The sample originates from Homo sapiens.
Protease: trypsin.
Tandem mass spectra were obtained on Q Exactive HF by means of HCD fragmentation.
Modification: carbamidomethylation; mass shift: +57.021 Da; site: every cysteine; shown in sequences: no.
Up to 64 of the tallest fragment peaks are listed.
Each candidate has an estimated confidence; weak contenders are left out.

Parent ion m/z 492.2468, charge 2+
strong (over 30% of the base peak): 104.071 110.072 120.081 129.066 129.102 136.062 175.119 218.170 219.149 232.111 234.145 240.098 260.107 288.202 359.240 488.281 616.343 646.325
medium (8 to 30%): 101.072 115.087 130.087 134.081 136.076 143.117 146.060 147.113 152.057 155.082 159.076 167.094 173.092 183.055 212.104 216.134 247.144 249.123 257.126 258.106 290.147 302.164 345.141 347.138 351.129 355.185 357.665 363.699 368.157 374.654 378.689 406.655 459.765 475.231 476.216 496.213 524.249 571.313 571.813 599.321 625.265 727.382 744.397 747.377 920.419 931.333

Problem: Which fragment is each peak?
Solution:
175.12: y1
288.20: y2
359.24: y3
488.28: y4
616.34: y5
744.40: y6
240.10: b2
368.16: b3
496.21: b4
625.27: b5
599.32: y5-NH3
727.38: y6-NH3
363.70: y6-H2O(2+)
351.13: b3-NH3
212.10: a2
101.07: immonium Q

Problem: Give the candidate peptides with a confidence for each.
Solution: (-17.03)-QQQQEALR
Match confidence: very strong